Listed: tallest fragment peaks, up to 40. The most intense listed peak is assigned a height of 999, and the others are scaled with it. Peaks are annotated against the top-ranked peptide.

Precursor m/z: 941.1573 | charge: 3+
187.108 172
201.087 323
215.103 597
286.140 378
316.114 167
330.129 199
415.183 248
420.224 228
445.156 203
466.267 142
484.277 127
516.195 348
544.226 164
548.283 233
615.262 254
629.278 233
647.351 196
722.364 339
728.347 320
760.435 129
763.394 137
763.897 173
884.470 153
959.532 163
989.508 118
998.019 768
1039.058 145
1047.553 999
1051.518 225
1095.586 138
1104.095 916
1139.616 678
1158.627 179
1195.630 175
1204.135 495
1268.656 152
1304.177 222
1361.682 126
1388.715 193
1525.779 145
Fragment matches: [(187.11, "a2"), (201.09, "internal AE"), (215.10, "b2"), (286.14, "b3"), (316.11, "internal DAE"), (330.13, "internal AEE"), (415.18, "b4"), (420.22, "y3"), (445.16, "internal DAEE"), (544.23, "b5"), (548.28, "y4"), (615.26, "b6"), (647.35, "y5"), (728.35, "b7"), (760.44, "y6"), (763.39, "y13++"), (763.90, "y13++ isotope"), (959.53, "y8"), (989.51, "y17-NH3++"), (998.02, "y17++"), (1047.55, "y18++"), (1095.59, "y19-NH3++"), (1104.10, "y19++"), (1139.62, "y20++"), (1158.63, "y10"), (1195.63, "y21-NH3++"), (1204.14, "y21++"), (1268.66, "y22++"), (1304.18, "y23++"), (1361.68, "y24++"), (1388.72, "y12"), (1525.78, "y13")]
Ranked matches:
- VDAEEALVDLQLHTEAQAQIVQSWK, probability 0.99
PTMs: none
Chemical formula: C124H197N33O42
Precursor error: +7.3 ppm
Bonds covered: 16 of 24
Protein: Structure-specific endonuclease subunit EME1 (EME1, Q96AY2)
Residues: 406-430
Precursor neutral mass: 2820.450 Da

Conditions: The analysed material came from Homo sapiens. Conditions of this sample: strain: U2OS; material: cells; method: Q Exactive HF; fraction: F4. Protease used: trypsin. These are HCD spectra.